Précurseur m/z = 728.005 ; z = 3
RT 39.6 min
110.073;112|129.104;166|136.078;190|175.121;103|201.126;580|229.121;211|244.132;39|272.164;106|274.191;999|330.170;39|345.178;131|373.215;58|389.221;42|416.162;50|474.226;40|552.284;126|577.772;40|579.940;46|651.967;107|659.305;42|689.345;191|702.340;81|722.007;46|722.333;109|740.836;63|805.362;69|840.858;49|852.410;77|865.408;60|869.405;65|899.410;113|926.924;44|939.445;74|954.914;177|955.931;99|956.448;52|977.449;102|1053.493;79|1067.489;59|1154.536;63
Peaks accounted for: 175.121 (y1), 274.191 (y2), 389.221 (y3), 552.284 (y4), 689.345 (y5), 345.178 (y5(2+)), 852.410 (y6), 939.445 (y7), 1053.493 (y8), 1154.536 (y9), 577.772 (y9(2+)), 659.305 (y10(2+)), 740.836 (y11(2+)), 805.362 (y12(2+)), 869.405 (y13(2+)), 926.924 (y14(2+)), 977.449 (y15(2+)), 651.967 (y15(3+)), 229.121 (b2), 330.170 (b3), 702.340 (b6), 865.408 (b7), 954.914 (b15(2+)), 201.126 (a2), 722.007 (precursor-18(3+)), 722.333 (precursor-17(3+)), 244.132 (int DK), 416.162 (int HYD), 474.226 (int TDKE), 110.073 (H immonium), 136.078 (Y immonium)
Peptide: DITDKEYYTNSYHYDVR - firm, 99%
Formula: C97H136N24O34
Monoisotopic mass: 2180.9651 Da
Bond coverage: 15 of 16
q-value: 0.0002
Precursor neutral mass: 2180.993 Da

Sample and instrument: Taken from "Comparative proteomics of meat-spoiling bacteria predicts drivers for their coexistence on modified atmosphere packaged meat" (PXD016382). Proteolytic enzyme: trypsin. Tandem mass spectra were obtained on Q Exactive HF-X by means of HCD fragmentation.